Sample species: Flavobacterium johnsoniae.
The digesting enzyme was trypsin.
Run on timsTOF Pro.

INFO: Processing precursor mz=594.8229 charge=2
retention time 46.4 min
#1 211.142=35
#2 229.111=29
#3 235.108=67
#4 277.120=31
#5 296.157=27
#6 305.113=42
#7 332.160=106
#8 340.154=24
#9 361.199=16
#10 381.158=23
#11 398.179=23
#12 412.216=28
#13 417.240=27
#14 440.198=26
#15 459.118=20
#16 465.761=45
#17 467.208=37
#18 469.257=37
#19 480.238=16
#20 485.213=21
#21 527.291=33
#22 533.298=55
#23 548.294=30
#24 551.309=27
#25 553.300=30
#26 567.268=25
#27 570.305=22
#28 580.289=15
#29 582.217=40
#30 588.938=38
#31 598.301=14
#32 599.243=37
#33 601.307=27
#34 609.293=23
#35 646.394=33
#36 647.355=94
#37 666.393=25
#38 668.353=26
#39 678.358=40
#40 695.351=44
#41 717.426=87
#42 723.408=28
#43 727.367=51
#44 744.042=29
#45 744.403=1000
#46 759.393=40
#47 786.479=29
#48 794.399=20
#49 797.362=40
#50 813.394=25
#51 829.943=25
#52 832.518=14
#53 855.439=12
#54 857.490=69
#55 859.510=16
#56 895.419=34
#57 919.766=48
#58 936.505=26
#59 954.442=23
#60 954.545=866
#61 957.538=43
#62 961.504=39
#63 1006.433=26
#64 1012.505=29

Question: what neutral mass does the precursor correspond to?
Multiplying (m/z − 1.00728) by 2 gives a neutral mass of 1187.631 Da.

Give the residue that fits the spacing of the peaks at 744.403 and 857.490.
It works out to 113.087, which fits leucine or isoleucine (L/I) (residue mass 113.084).

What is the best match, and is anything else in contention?
1) SFPIPNWSIK	confident, 99%

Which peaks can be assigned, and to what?
y5	647.36
y6 +P	744.40
y7 +I	857.49
y8 +P	954.55
y9++ +F	551.31
b2 +SF	235.11
b3 +P	332.16
y6-NH3	727.37
y8-NH3++	469.26
int(PNWS)	485.21
int(PNWSI)	598.30
int(PIPNWS)	695.35

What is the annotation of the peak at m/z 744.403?
m/z 744.403 is assigned as y6, that is, the last 6 residues (PNWSIK), charge 1+.

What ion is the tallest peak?
That peak, m/z 744.403, is y6: the last 6 residues (PNWSIK), charge 1+.

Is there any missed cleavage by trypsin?
No site was missed.

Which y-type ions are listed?
y5, y6, y7, y8 and y9.